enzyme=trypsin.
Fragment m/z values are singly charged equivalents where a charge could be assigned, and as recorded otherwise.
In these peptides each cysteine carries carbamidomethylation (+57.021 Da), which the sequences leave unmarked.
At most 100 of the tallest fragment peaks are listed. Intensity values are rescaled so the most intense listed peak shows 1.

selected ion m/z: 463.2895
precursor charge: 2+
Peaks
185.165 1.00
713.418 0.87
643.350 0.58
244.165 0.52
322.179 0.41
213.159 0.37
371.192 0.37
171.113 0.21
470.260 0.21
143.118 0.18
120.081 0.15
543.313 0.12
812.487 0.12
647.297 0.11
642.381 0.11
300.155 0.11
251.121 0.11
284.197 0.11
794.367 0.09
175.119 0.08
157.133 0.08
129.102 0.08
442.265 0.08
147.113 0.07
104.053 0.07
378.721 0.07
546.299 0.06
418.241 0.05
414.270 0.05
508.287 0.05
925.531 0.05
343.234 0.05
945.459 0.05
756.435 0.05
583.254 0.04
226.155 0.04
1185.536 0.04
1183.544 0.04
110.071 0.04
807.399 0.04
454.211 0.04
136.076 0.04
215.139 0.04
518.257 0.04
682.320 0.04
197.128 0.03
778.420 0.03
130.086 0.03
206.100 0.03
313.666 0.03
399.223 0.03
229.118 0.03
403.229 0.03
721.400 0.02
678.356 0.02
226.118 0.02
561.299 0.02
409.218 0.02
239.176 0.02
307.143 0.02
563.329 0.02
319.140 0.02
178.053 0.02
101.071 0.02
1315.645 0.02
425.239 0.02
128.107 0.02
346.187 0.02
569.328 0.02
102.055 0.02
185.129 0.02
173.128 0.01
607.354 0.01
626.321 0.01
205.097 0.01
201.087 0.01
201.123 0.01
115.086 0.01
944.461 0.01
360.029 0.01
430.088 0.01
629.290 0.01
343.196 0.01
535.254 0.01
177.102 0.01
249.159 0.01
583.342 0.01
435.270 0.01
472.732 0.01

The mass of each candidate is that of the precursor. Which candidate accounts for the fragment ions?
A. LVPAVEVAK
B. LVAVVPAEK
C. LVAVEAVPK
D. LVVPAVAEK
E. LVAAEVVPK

C.

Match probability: 0.99
Marked peaks:
y1 +K	147.113
y2 +P	244.165
y3 +V	343.234
y4 +A	414.270
y5 +E	543.313
y6 +V	642.381
y7 +A	713.418
y8 +V	812.487
b2 +LV	213.159
b3 +A	284.197
b6 +VEA	583.342
y1-H2O	129.102
y1-NH3	130.086
y2-H2O	226.155
a2	185.165
VA-CO internal	143.118
VA internal	171.113
VP internal	197.128
EA internal	201.087
VE-CO internal	201.123
VE internal	229.118
AVE internal	300.155
AVEA internal	371.192
VAVE internal	399.223
imm E	102.055